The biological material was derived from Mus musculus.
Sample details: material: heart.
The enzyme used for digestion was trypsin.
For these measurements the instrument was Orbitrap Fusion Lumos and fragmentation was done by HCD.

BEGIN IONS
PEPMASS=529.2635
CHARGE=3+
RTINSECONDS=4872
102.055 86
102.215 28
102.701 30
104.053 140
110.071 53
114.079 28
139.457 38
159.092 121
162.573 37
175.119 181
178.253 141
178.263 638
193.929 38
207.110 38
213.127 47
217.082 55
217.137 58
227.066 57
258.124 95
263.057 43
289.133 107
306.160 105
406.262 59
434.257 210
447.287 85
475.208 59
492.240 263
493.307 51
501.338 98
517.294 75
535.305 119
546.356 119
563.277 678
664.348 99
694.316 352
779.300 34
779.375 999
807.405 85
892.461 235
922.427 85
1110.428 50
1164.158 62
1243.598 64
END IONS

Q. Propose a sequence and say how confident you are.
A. [+304.2071]-ETEDLMAWMR
How sure: near certain, 99%

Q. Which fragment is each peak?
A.
  175.119 y1
  306.160 y2
  492.240 y3
  563.277 y4
  694.316 y5
  807.405 y6
  922.427 y7
  434.257 b1
  535.305 b2
  664.348 b3
  779.375 b4
  892.461 b5
  289.133 y2-NH3
  475.208 y3-NH3
  517.294 b2-H2O
  406.262 a1
  258.124 internal AW
  102.055 immonium E
  104.053 immonium M
  159.092 immonium W

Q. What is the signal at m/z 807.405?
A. m/z 807.405 is y6: the last 6 residues (LMAWMR), charge 1+.

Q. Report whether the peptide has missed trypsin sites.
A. There are none.